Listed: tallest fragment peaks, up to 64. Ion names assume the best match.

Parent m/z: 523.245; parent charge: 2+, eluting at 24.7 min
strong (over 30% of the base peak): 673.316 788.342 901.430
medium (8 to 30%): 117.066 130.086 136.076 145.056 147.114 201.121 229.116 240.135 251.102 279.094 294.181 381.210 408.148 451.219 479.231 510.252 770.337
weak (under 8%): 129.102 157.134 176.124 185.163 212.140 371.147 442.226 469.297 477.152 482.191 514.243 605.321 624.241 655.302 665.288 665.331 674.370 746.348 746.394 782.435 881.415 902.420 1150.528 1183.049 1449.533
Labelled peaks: 147.114 -> y1 +K, 294.181 -> y2 +F, 381.210 -> y3 +S, 510.252 -> y4 +E, 673.316 -> y5 +Y, 788.342 -> y6 +D, 901.430 -> y7 +L, 451.219 -> y7²⁺, 665.288 -> b6, 129.102 -> y1-H2O, 130.086 -> y1-NH3, 655.302 -> y5-H2O, 770.337 -> y6-H2O, 240.135 -> b3-H2O, 117.066 -> a2, 514.243 -> prec-H2O²⁺, 229.116 -> int LD, 136.076 -> immonium Y
Sequence: GSLDYESFK
Est. probability: 99%
Other contenders: none
Modified residues: none; Share of listed intensity explained: 72%; Protein match: Peroxisomal fatty acid beta-oxidation multifunctional protein MFP2 (LOC101492255, A0A1S2YQ71); Species: Cicer arietinum; Stretches of unproven order: G1-S2

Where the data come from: The material is from Cicer arietinum. Digest: trypsin. Tandem mass spectra were obtained on TripleTOF 6600.